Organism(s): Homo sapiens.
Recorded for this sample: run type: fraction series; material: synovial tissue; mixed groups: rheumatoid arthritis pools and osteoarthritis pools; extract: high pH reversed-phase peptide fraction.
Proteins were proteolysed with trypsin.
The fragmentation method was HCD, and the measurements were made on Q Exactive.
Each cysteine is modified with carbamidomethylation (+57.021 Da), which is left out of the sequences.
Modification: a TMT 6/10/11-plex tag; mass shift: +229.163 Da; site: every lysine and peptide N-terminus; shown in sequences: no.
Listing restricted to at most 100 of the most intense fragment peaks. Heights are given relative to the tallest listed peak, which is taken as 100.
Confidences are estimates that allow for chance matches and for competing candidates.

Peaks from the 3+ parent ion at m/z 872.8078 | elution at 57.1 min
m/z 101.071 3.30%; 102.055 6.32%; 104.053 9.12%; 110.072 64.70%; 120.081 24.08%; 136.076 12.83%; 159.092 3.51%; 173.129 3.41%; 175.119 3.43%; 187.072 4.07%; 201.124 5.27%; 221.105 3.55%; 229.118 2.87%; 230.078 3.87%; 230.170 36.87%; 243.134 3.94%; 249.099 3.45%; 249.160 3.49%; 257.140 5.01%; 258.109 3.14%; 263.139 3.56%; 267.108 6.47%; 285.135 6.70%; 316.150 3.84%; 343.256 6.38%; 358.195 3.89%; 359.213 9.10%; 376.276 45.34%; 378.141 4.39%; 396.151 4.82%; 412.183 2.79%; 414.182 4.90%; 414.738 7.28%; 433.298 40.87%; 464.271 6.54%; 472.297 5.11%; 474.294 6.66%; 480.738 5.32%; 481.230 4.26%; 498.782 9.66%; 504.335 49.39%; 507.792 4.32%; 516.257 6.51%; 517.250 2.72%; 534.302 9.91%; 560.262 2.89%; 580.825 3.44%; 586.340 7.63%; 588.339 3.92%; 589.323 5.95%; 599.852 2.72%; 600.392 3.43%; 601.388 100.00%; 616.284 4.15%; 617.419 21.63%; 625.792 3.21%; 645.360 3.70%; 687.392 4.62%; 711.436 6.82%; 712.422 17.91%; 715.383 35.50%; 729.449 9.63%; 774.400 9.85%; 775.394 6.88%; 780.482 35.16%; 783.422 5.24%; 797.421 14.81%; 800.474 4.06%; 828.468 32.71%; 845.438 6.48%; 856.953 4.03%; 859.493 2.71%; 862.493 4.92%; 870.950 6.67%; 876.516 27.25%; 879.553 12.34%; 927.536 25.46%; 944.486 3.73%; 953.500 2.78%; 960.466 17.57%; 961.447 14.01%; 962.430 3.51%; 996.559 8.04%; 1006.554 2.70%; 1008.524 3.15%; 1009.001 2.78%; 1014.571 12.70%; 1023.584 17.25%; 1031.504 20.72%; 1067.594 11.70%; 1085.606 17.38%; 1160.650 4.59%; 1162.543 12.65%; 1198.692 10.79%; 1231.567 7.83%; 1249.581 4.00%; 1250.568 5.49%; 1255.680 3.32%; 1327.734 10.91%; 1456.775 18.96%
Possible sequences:
#1 ELNELVSAIEEHFFQPQK (firm, 99%)
PTMs: only the fixed ones; Theoretical neutral mass: 2615.4001 Da; Cleavages seen: 17 of 17; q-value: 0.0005; Protein match: Phosphopentomutase (PGM2, Q96G03); Residues: 587-604; Measured neutral mass: 2615.402 Da
Annotated peaks: 101.07 -> imm. Q | 102.06 -> imm. E | 110.07 -> imm. H | 120.08 -> imm. F | 230.17 -> tag ion | 243.13 -> internal EL | 249.10 -> internal EH-H2O | 257.14 -> internal HF-CO | 267.11 -> internal EH | 285.14 -> internal HF | 359.21 -> b1 | 376.28 -> y1 | 378.14 -> internal EEH-H2O | 396.15 -> internal EEH | 472.30 -> b2 | 504.34 -> y2 | 560.26 -> internal HFFQ | 580.83 -> y7(2+) | 586.34 -> b3 | 601.39 -> y3 | 687.39 -> a4 | 711.44 -> y4-H2O | 712.42 -> y4-NH3 | 715.38 -> b4 | 729.45 -> y4 | 797.42 -> b12(2+) | 800.47 -> a5 | 828.47 -> b5 | 845.44 -> y12(2+) | 859.49 -> y5-NH3 | 870.95 -> b13(2+) | 876.52 -> y5 | 927.54 -> b6 | 944.49 -> b14(2+) | 996.56 -> b7-H2O | 1006.55 -> y6-NH3 | 1008.52 -> b15(2+) | 1014.57 -> b7 | 1023.58 -> y6 | 1067.59 -> b8-H2O | 1085.61 -> b8 | 1160.65 -> y7 | 1198.69 -> b9 | 1327.73 -> b10 | 1456.78 -> b11